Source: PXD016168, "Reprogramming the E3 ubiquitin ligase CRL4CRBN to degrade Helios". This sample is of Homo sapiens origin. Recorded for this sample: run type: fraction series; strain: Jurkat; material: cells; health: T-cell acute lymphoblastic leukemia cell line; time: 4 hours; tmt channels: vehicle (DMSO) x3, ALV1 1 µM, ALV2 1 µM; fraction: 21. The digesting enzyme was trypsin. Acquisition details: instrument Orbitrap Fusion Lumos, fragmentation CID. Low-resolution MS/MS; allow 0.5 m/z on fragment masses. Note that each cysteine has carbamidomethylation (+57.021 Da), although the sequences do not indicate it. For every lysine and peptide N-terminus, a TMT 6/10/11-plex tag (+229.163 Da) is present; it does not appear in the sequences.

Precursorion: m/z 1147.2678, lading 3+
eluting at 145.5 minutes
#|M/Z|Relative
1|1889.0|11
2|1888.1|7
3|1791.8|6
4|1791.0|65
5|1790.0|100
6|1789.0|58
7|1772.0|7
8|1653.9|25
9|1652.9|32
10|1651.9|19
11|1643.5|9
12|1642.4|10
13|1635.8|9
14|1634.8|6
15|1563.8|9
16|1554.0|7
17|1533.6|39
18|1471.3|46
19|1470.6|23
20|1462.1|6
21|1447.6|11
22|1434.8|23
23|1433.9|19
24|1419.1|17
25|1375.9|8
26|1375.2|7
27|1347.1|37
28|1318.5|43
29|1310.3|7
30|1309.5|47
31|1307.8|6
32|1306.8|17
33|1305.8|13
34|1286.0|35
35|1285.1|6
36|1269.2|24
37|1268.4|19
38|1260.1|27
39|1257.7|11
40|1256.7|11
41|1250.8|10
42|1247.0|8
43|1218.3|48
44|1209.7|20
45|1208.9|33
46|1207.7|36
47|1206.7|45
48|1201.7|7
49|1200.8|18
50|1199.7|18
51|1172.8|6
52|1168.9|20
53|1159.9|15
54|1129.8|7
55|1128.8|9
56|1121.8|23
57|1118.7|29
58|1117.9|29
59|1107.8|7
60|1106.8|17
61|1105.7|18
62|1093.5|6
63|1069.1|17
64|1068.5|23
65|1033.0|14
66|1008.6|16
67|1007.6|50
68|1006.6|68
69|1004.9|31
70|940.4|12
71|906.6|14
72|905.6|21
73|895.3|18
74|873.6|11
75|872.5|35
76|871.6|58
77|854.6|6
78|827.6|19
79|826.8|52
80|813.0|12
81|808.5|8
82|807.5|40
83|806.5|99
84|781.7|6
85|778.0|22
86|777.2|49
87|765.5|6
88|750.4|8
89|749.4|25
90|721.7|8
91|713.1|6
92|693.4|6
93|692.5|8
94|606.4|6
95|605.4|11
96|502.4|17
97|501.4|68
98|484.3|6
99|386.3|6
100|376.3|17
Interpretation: RN(+0.98)GVVDAWAGPAQVPEEGAVTVTVGGSGGDK
ID confidence: probable, 95%
Close rivals: none in contention
Modifications: deamidation on N2 | Elemental formula: C143[13C]8H241N39[15N]2O50 | Theoretical neutral mass: 3438.7785 Da | Error: +0.9 ppm | Explained intensity: 48% | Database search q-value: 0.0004 | Source protein: Leukosialin (SPN, P16150) | Order not fixed by the main ion series: G3-D6, A7-W8, P11-A12, P15-E17, G28-D30
Fragment annotation:
ion	m/z
y1	376.3
y4	605.4
y5	692.5
y6	749.4
y7	806.5
y8	905.6
y9	1006.6
y10	1105.7
y11	1206.7
y12	1305.8
y14	1433.9
y17	1789.0
y17^2+	895.3
y18	1888.1
y29^2+	1470.6
b1	386.3
b2	501.4
b6	871.6
b8	1128.8
b9	1199.7
b10	1256.7
b12^2+	713.1
b13^2+	777.2
b14	1651.9
b14^2+	826.8
b18^2+	1033.0
b19^2+	1068.5
b20^2+	1117.9
b23^2+	1268.4
y17-17	1772.0
b2-17	484.3
b6-17	854.6
b14-17	1634.8
b2 isotope	502.4
y4 isotope	606.4
y6 isotope	750.4
y7 isotope	807.5
b6 isotope	872.5
y8 isotope	906.6
y9 isotope	1007.6
b8 isotope	1129.8
y11 isotope	1207.7